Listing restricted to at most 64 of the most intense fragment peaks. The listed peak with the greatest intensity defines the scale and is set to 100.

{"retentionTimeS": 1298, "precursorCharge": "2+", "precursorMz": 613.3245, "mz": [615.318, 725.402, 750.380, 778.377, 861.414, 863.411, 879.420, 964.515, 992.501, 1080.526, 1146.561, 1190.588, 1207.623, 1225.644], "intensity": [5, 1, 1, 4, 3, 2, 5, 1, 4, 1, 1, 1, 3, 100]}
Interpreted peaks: b_5 at 615.318, b_6 +Y at 778.377, b_7 +T at 879.420, b_8 +L at 992.501, b_7-H2O at 861.414, a_6 at 750.380, a_8 at 964.515, parent at 1225.644
Proposed peptide: TRDELYTLSK - fairly high
Modifications: none
Molecular formula: C53H88N14O19
Calculated monoisotopic mass: 1224.6350 Da
Precursor error: -0.5 ppm
Protein: histidine kinase (SAMN05444388_110107, A0A1M5SRK9)
Position in protein: 215-224

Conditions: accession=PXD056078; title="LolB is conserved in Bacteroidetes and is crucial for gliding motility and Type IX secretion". Material from Flavobacterium johnsoniae was analysed. Digest: trypsin. The peptides were measured on timsTOF Pro.